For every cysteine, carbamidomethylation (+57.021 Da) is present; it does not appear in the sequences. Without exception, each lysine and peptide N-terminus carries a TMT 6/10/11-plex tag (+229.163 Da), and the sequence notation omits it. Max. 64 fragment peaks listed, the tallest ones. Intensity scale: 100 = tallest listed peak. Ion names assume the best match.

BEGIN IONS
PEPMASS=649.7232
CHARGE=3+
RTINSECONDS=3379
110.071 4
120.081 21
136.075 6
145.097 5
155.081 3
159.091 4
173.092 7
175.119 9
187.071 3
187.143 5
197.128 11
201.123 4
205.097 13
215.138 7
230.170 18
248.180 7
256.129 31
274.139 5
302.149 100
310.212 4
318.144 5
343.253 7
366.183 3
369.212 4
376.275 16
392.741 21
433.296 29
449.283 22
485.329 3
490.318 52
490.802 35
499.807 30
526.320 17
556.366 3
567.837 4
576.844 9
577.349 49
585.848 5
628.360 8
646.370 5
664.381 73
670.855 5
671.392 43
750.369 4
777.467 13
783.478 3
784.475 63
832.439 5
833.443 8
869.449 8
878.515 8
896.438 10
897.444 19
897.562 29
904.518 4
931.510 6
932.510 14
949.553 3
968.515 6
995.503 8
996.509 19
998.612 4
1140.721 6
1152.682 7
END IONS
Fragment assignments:
y(1): 376.275
y(2): 433.296
y(3): 490.318
y(4): 577.349
y(5): 664.381
y(6): 777.467
y(7): 878.515
y(8): 949.553
b(3): 485.329
b(4): 556.366
b(5): 671.392
b(6): 784.475
b(7): 897.562
b(8): 998.612
y(5)-H2O: 646.370
b(10)-H2O: 1152.682
internal-TA-CO: 145.097
internal-TA-H2O: 155.081
internal-TA: 173.092
internal-AD: 187.071
internal-IT-CO: 187.143
internal-IT-H2O: 197.128
internal-LS: 201.123
internal-IT: 215.138
internal-TAT-H2O: 256.129
internal-TAT: 274.139
tag ion: 230.170
Putative IDs:
1) ALAADLITATLSSGGK (prob. 0.99)
Modifications: only the fixed ones
Formula: C80[13C]8H153N19[15N]2O27
Theoretical neutral mass: 1946.1454 Da
Matched intensity: 52%
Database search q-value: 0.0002
Taxon: Oceanidesulfovibrio marinus
Neutral mass: 1946.148 Da
Residues the ladder does not order: A1-A3

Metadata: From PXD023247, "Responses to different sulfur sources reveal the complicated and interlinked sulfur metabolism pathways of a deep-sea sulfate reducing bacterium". Sample: Oceanidesulfovibrio marinus. Sample conditions: run type: fraction series; strain: CS1; material: cells. Digestion enzyme: trypsin. The instrument in this experiment was Q Exactive Plus; ions were fragmented by HCD.